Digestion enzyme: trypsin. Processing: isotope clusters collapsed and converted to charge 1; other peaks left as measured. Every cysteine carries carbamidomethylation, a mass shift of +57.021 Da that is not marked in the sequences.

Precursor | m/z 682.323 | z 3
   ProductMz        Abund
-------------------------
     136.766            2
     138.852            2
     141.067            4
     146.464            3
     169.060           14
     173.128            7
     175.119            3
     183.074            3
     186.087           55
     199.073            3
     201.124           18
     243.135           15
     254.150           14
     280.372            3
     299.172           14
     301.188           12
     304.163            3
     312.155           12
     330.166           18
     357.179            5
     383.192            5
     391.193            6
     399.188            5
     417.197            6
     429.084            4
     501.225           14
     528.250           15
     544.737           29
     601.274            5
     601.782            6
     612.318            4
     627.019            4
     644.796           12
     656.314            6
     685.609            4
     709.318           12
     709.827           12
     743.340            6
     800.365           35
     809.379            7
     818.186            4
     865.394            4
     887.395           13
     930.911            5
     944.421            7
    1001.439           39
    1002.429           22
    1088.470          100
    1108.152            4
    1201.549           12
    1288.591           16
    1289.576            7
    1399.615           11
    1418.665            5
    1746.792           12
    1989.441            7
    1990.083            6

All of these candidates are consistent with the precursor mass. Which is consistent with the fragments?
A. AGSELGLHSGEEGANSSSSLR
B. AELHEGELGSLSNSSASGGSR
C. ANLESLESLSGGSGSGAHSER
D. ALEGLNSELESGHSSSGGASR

Option C. Matched ions (b and y): 3 for A, 1 for B, 22 for C and 2 for D.

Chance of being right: 99%
Peak assignments: {"y1": 175.12, "y2": 304.16, "y3": 391.19, "y4": 528.25, "y6": 656.31, "y7": 743.34, "y8": 800.37, "y9": 887.40, "y10": 944.42, "y11": 1001.44, "y11 2+": 501.23, "y12": 1088.47, "y12 2+": 544.74, "y13": 1201.55, "y13 2+": 601.27, "y14": 1288.59, "y14 2+": 644.80, "y15 2+": 709.32, "y17 2+": 809.38, "y18": 1746.79, "b2": 186.09, "b3": 299.17, "y15-H2O": 1399.62, "y18-NH3 2+": 865.39, "b2-NH3": 169.06, "int SL-CO": 173.13, "int SL": 201.12, "int LE": 243.14, "int LES-H2O": 312.16, "int LES": 330.17, "int NLE": 357.18, "int SLES": 417.20}